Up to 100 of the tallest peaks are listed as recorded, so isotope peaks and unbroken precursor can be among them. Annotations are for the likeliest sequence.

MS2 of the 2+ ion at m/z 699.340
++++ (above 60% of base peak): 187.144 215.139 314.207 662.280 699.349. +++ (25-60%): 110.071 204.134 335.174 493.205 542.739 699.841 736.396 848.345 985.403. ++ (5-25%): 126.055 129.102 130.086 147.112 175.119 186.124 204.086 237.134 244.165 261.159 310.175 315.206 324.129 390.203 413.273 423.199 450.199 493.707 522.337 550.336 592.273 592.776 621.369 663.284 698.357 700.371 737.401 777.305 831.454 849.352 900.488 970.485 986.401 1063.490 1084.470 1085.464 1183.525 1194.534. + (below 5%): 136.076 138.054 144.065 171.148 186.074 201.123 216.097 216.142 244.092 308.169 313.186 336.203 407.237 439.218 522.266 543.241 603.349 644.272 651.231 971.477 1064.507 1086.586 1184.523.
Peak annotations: immonium H = 110.071, y1-H2O+ = 129.102, y1-NH3+ = 130.086, y1+ = 147.112, y2-H2O+ = 186.124, a2+ = 187.144, y2+ = 204.134, b2+ = 215.139, b2+ isotope = 216.142, int. VH = 237.134, int. VHA = 308.169, b3+ = 314.207, int. HAD = 324.129, y3+ = 335.174, int. VVH = 336.203, int. VVHA = 407.237, b4+ = 413.273, int. VHAD = 423.199, y4+ = 450.199, y9++ = 493.205, y9++ isotope = 493.707, a5+ = 522.337, y10++ = 542.739, y10++ isotope = 543.241, b5+ = 550.336, y11++ = 592.273, y11++ isotope = 592.776, b6+ = 621.369, y6-H2O+ = 644.272, y6+ = 662.280, y6+ isotope = 663.284, b7+ = 736.396, b7+ isotope = 737.401, y7+ = 777.305, y8+ = 848.345, y8+ isotope = 849.352, y9+ = 985.403, y9+ isotope = 986.401, y10+ = 1084.470, b11+ = 1194.534
Likeliest peptide: TIVVHADPDDMGK, very strong
Modified residues: none; Monoisotopic mass: 1396.6657 Da; Backbone bonds with an ion: 10 of 12; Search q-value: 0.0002; Observed mass: 1396.665 Da; Residues the ladder does not order: T1-I2, P8-D9

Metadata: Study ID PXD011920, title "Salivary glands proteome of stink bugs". Experimental condition: material: salivary glands (mature females); extract: soluble protein, trypsin digest. For digestion, trypsin was used. Tandem mass spectra were obtained on Q Exactive Plus.